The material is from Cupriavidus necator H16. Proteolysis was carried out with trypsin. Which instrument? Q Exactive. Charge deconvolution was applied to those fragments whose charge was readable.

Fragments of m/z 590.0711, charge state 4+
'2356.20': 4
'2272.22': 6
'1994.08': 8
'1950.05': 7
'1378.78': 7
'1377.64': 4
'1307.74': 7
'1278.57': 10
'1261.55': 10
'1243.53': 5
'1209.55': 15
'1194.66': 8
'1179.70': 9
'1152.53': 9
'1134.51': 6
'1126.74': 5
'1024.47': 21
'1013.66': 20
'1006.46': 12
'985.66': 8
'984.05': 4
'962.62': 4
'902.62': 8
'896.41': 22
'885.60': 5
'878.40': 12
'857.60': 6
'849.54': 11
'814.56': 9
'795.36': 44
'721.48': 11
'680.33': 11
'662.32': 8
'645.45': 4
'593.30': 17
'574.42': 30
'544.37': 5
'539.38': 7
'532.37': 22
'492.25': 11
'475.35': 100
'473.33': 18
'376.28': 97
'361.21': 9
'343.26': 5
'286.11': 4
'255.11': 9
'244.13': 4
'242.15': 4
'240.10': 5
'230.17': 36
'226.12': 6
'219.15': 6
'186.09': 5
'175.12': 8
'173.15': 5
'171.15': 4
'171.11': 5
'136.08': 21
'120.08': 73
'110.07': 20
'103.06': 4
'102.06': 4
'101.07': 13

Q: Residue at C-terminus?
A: K, lysine.

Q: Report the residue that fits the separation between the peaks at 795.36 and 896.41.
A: The two peaks differ by 101.05; this matches threonine (T), residue mass 101.05.

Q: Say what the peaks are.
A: 376.28 = y1 +K[TMT6plex] | 475.35 = y2 +V | 574.42 = y3 +V | 721.48 = y4 +F | 849.54 = y6 +GA | 962.62 = y7 +I | 361.21 = b1 +[TMT6plex]-M | 492.25 = b2 +M | 593.30 = b3 +T | 680.33 = b4 +S | 795.36 = b5 +D | 896.41 = b6 +T | 1024.47 = b7 +Q | 1152.53 = b8 +Q | 1209.55 = b9 +G | 662.32 = b4-H2O | 878.40 = b6-H2O | 1006.46 = b7-H2O | 1134.51 = b8-H2O | 1278.57 = b10-H2O | 1377.64 = b11-H2O | 171.11 = internal-IG | 186.09 = internal-QG | 226.12 = internal-GSV-H2O | 242.15 = internal-IGA | 244.13 = internal-GSV | 101.07 = immonium Q | 120.08 = immonium F | 230.17 = intact tag

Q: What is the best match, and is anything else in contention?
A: [TMT6plex]-MMTSDTQQGSVIGAFVVK[TMT6plex]
Reliability: 99%
Close rivals: none in contention

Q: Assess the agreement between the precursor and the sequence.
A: The theoretical value, m/z 590.0707, yields a relative error of +0.7 ppm.

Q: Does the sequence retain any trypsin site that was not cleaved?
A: Count: 0.

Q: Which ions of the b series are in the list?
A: b1, b2, b3, b4, b5, b6, b7, b8 and b9.

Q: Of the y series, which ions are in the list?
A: y1, y2, y3, y4, y6 and y7.